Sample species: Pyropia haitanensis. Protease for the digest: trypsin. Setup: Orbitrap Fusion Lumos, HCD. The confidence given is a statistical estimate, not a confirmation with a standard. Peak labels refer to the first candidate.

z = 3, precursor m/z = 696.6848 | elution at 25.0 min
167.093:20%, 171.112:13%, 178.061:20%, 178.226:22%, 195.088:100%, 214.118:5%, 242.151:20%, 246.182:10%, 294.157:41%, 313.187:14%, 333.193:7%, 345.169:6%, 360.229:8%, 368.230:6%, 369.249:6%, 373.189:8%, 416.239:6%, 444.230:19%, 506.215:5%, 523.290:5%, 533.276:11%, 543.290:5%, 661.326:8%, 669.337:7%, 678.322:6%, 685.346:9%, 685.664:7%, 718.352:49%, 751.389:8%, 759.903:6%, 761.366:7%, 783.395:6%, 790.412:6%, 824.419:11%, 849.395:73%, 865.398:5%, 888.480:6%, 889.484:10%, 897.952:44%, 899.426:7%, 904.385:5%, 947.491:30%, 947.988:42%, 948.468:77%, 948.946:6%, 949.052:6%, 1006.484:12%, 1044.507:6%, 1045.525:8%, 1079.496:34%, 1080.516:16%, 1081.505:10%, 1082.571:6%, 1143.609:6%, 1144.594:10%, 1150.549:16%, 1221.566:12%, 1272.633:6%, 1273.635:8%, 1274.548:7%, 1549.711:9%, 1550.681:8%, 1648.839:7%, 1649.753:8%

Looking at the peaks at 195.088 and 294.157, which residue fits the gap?
Here the gap is 99.069, a match for valine (V) with its residue mass of 99.068.

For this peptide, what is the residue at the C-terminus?
Lysine, K.

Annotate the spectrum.
- 246.182: y2 +VK
- 360.229: y3 +N
- 523.290: y4 +Y
- 751.389: y6 +PM
- 1006.484: y9 +PGT
- 759.903: y13^2
- 824.419: y14^2 +E
- 897.952: y15^2 +F
- 947.491: y16^2 +V
- 195.088: b2 +GH
- 294.157: b3 +V
- 669.337: b12^2
- 783.395: b14^2 +PM
- 1144.594: y10-H2O
- 1272.633: y11-H2O
- 1273.635: y11-NH3
- 167.093: a2
- 947.988: y16^2 M+1

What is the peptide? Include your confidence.
- GHVFEEVQRPGTPMYNVK 0.99

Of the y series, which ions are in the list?
y2, y3, y4, y6, y9, y13, y14, y15 and y16.

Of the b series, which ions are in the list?
b2, b3, b12 and b14.

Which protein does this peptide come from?
Uncharacterized protein (I4F81_010933, A0ACC3CFA3, Pyropia yezoensis), residues 750 to 767 (not unique: other genes encoding it, 1).